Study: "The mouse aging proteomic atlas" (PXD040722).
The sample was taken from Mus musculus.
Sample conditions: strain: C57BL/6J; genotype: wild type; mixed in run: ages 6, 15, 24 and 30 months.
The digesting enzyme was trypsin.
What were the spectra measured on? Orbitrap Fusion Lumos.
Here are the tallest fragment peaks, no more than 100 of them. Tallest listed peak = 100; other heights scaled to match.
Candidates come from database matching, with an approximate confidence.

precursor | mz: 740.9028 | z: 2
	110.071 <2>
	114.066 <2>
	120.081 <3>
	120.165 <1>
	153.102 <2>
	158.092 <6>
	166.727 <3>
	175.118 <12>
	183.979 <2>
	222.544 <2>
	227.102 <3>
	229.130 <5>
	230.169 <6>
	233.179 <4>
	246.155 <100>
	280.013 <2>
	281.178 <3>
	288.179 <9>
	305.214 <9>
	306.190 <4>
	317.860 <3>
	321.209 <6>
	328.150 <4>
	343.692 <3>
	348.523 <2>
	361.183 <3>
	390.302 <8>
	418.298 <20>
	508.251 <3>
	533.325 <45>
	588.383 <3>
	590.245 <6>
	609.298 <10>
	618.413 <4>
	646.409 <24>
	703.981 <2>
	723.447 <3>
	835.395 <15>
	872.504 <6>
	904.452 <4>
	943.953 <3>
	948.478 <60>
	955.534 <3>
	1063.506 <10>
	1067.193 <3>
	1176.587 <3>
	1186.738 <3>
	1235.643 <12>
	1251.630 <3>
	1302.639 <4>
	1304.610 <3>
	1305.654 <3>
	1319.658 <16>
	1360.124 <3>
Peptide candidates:
* [+304.2071]-IDLPETFDAR | 0.99
Calculated monoisotopic mass: 1479.7894 Da; Mass error: +1.1 ppm; Intensity explained: 77%; Bond coverage: 8 of 9; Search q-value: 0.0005; Source protein: Cathepsin B (Ctsb, P10605); Taxon: Mus musculus; Neutral mass: 1479.791 Da; Stretches of unproven order: P4-E5
Annotation:
mz,ion
120.081,immonium F
158.092,y1-NH3
175.118,y1
227.102,int PE
229.130,y2-NH3
246.155,y2
305.214,intact tag
328.150,int PET
361.183,y3
390.302,a1
418.298,b1
508.251,y4
533.325,b2
590.245,int PETFD
609.298,y5
618.413,a3
646.409,b3
835.395,y7
872.504,b5
948.478,y8
955.534,b6-H2O
1063.506,y9
1235.643,b8